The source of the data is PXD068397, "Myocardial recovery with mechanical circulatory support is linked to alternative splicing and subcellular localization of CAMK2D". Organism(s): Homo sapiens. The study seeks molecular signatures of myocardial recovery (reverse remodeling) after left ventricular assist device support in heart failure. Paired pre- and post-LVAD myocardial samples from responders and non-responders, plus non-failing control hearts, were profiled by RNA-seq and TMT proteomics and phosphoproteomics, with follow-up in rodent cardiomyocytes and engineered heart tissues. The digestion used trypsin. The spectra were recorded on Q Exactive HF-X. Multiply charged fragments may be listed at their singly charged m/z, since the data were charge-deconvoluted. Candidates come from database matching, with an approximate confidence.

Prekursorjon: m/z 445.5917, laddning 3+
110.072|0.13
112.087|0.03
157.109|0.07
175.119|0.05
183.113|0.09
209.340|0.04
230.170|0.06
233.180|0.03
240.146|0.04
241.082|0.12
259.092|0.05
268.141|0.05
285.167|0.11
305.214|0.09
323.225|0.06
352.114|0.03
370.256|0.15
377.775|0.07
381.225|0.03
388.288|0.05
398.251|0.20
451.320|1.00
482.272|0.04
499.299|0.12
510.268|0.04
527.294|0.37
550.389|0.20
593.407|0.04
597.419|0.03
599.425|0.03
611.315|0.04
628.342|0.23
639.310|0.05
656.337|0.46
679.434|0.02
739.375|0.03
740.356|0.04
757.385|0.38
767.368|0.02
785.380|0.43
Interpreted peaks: immonium R-NH3 112.087; int(EE-H2O) 241.082; int(EE) 259.092; b2-NH3 268.141; b2 285.167; whole tag 305.214; a3 370.256; b3-NH3 381.225; b3 398.251; y1 451.320; a4 499.299; b4-NH3 510.268; b4 527.294; y2 550.389; a5 628.342; b5-NH3 639.310; b5 656.337; y3 679.434; a6 757.385; b6-H2O 767.368; b6 785.380
Best match: RQLEEEVK[+304.2071] (firm)
Mods: a TMTpro tag on K8
Calculated mass: 1333.7526 Da
Bond coverage: 6 of 7
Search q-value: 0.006
From protein: Myosin-7 (MYH7, P12883)
Taxon: Homo sapiens
Precursor neutral mass: 1333.753 Da
Stretches of unproven order: R1-Q2